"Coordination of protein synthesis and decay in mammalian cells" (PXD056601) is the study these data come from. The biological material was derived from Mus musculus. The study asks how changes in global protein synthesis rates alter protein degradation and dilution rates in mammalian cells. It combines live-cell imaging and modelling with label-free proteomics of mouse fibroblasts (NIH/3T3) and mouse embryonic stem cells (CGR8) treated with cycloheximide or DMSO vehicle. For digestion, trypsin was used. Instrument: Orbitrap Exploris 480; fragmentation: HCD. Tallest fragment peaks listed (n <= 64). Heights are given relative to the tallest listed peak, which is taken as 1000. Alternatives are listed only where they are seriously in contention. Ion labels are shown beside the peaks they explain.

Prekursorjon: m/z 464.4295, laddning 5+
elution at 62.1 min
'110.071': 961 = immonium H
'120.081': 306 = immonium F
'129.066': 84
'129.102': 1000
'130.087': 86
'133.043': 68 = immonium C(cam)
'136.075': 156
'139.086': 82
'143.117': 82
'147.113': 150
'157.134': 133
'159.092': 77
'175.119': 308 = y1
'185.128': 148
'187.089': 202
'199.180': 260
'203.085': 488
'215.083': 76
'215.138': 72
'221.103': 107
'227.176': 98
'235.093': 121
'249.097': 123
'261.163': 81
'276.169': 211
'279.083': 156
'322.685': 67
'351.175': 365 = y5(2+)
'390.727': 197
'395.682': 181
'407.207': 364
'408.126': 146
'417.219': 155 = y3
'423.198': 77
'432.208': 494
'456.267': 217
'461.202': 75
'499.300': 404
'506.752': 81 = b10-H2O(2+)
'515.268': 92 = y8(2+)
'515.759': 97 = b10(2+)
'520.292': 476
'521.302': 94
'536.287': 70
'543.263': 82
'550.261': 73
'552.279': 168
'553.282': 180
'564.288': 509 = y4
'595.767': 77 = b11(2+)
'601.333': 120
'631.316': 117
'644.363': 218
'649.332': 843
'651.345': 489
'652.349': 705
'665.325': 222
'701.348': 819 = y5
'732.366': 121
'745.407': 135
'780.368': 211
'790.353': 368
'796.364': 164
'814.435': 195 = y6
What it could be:
  LQHGLEGHTGC(cam)VNTLHFNQR: very likely, 90%
Mods: carbamidomethylation on C11 | Calculated monoisotopic mass: 2317.1134 Da | Taxon: Mus musculus | Precursor neutral mass: 2317.111 Da | Stretches of unproven order: L1-G10, N13-T14, N18-Q19
Probably co-isolated: M(ox)MEIMTR (2+, m/z 464.21): 276.169 is y2 | 279.083 is b2 | 407.207 is y3 | 408.126 is b3 | 520.292 is y4 | 649.332 is y5 | 780.368 is y6